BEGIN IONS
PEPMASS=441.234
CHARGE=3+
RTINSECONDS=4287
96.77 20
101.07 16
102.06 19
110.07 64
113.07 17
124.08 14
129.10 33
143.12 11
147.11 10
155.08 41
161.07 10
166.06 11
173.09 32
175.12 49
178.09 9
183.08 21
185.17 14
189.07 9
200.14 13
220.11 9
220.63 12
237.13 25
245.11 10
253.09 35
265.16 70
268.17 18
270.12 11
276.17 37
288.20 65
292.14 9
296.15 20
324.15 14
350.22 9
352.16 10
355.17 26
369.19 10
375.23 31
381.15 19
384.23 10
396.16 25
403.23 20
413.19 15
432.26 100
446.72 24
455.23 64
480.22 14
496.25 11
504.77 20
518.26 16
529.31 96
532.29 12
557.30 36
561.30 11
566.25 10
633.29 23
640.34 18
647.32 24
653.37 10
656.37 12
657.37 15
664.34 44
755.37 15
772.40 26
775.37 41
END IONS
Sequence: EAIVHDQPGVTR [near certain, 99%]
Bonds covered: 10 of 11 | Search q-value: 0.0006 | Measured neutral mass: 1320.680 Da | Stretches of unproven order: E1-A2
Peak labels: 101.07 immonium Q, 102.06 a1, 110.07 immonium H, 155.08 internal PG, 173.09 a2, 175.12 y1, 183.08 b2-H2O, 237.13 internal VH, 253.09 internal HD, 265.16 y5++, 276.17 y2, 350.22 internal IVH, 352.16 internal VHD, 375.23 y3, 381.15 internal HDQ, 432.26 y4, 446.72 y8-NH3++, 455.23 y8++, 480.22 internal VHDQ, 496.25 y9-NH3++, 504.77 y9++, 529.31 y5, 532.29 b5-H2O, 561.30 y10++, 640.34 y6-NH3, 647.32 b6-H2O, 657.37 y6, 755.37 y7-NH3, 772.40 y7, 775.37 b7-H2O

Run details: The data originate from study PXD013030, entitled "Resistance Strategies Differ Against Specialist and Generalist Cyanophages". Conditions of this sample: organism: Synechococcus; treatment: cyanophage infection. Digestion was done with trypsin. Instrument: Q Exactive (fragmentation by HCD).